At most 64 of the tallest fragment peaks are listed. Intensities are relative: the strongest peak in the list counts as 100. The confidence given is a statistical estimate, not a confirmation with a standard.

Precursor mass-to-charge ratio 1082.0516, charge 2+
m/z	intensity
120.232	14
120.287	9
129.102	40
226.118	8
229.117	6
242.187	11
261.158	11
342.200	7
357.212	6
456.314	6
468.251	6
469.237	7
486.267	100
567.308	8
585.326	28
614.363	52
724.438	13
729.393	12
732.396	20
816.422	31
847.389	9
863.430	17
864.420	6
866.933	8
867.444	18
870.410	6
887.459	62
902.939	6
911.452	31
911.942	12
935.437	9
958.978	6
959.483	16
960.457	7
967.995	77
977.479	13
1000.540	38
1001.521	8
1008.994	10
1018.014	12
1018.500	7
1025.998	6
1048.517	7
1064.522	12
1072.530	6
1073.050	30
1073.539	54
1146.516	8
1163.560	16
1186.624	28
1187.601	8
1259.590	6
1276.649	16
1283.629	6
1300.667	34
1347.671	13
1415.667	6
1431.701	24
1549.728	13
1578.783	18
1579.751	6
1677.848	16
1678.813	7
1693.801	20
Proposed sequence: LDIKDFMNWIASDKPQNK, probability 99%
Monoisotopic mass: 2162.0830 Da
Explained intensity: 83%
Bonds covered: 15 of 17
From protein: DUF2723 domain-containing protein (Celly_1849, F0RCH5)
Location: 765-782
Organism: Cellulophaga lytica
Precursor neutral mass: 2162.089 Da
Peak identities:
  261.158 y(2)
  486.267 y(4)
  614.363 y(5)
  729.393 y(6)
  816.422 y(7)
  887.459 y(8)
  1000.540 y(9)
  1186.624 y(10)
  1300.667 y(11)
  1431.701 y(12)
  1578.783 y(13)
  1693.801 y(14)
  847.389 y(14)(2+)
  911.452 y(15)(2+)
  967.995 y(16)(2+)
  229.117 b(2)
  342.200 b(3)
  585.326 b(5)
  732.396 b(6)
  863.430 b(7)
  977.479 b(8)
  1163.560 b(9)
  1276.649 b(10)
  1347.671 b(11)
  1549.728 b(13)
  1677.848 b(14)
  1008.994 b(17)(2+)
  129.102 y(1)-18
  469.237 y(4)-17
  1283.629 y(11)-17
  902.939 y(15)-17(2+)
  958.978 y(16)-18(2+)
  567.308 b(5)-18
  959.483 b(8)-18
  960.457 b(8)-17
  1146.516 b(9)-17
  1259.590 b(10)-17
  1073.050 parent-18(2+)
  1073.539 parent-17(2+)
  226.118 int. PQ
  242.187 int. IK
  357.212 int. DIK

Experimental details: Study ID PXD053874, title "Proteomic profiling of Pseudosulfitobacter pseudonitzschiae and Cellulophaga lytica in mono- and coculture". Organisms in this study: Cellulophaga lytica and Pseudosulfitobacter pseudonitzschiae. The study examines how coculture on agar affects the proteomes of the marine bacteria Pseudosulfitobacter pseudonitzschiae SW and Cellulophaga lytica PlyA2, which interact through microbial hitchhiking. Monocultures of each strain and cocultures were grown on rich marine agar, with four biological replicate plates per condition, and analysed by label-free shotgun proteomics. Sample conditions: material: cells from agar colonies; medium: RMAR agar (1.2% agar). The protease used was trypsin. Instrument: Orbitrap Exploris 480; fragmentation: HCD.